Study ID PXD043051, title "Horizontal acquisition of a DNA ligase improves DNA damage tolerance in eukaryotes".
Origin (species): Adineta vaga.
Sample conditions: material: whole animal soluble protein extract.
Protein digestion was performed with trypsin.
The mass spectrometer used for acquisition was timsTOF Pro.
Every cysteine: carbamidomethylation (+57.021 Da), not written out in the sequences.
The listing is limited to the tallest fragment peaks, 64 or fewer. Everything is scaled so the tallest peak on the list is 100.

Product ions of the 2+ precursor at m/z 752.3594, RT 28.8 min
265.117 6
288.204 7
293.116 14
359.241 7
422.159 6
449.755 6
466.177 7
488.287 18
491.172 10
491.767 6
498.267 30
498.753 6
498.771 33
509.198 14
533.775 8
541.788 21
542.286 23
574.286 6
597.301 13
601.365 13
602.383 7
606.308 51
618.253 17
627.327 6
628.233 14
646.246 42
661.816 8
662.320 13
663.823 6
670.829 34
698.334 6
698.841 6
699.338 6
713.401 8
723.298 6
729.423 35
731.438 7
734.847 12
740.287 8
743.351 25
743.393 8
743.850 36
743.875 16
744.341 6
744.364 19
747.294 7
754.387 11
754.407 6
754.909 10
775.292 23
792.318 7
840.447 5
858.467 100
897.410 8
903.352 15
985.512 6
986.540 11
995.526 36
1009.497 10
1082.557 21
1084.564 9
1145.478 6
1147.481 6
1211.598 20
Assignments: {"288.204": "y2", "359.241": "y3", "488.287": "y4", "601.365": "y5", "729.423": "y6", "858.467": "y7", "995.526": "y8", "498.267": "y8(2+)", "1082.557": "y9", "541.788": "y9(2+)", "1211.598": "y10", "606.308": "y10(2+)", "670.829": "y11(2+)", "293.116": "b2", "422.159": "b3", "509.198": "b4", "646.246": "b5", "775.292": "b6", "903.352": "b7", "1145.478": "b9", "840.447": "y7-H2O", "597.301": "y10-H2O(2+)", "661.816": "y11-H2O(2+)", "662.320": "y11-NH3(2+)", "491.172": "b4-H2O", "628.233": "b5-H2O", "265.117": "a2", "618.253": "a5", "747.294": "a6", "743.351": "precursor-H2O(2+)", "743.850": "precursor-NH3(2+)", "498.771": "y8(2+) iso1", "542.286": "y9(2+) iso1"}
Proposed peptides:
- YEESHEQIEALR [99%]
Formula: C64H98N18O24
Calculated monoisotopic mass: 1502.7001 Da
Precursor error: +2.7 ppm
Explained intensity: 74%
Cleavages seen: 10 of 11
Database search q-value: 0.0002
Precursor neutral mass: 1502.704 Da
Peptide ends: one end was not made by the enzyme
Residues the ladder does not order: L11-R12